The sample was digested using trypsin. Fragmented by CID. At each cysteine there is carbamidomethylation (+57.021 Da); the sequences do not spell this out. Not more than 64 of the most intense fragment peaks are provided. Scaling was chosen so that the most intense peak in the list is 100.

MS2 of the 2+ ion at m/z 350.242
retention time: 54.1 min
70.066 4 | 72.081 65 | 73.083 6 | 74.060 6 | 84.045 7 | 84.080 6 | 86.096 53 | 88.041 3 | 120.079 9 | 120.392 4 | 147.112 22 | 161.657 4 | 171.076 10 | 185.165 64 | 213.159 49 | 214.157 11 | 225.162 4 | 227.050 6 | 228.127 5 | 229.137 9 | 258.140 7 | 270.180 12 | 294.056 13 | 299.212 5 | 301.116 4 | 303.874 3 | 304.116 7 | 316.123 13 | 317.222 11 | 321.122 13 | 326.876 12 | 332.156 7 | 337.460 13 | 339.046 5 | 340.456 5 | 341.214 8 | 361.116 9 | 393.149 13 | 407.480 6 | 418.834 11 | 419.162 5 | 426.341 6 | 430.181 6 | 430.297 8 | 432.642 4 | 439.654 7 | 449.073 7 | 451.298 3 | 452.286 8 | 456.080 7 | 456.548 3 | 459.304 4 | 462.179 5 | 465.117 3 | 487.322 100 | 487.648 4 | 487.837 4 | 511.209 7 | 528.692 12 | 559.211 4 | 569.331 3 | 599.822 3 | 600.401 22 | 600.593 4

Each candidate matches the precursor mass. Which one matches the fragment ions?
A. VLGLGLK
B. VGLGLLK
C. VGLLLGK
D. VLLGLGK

It's A: VLGLGLK.

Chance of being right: 95%
Peaks accounted for: 147.112 = y1, 317.222 = y3, 430.297 = y4, 487.322 = y5, 600.401 = y6, 213.159 = b2, 270.180 = b3, 185.165 = a2, 341.214 = internal LGLG, 72.081 = V immonium, 84.080 = K-17 immonium, 86.096 = L/I immonium, 73.083 = V immonium iso1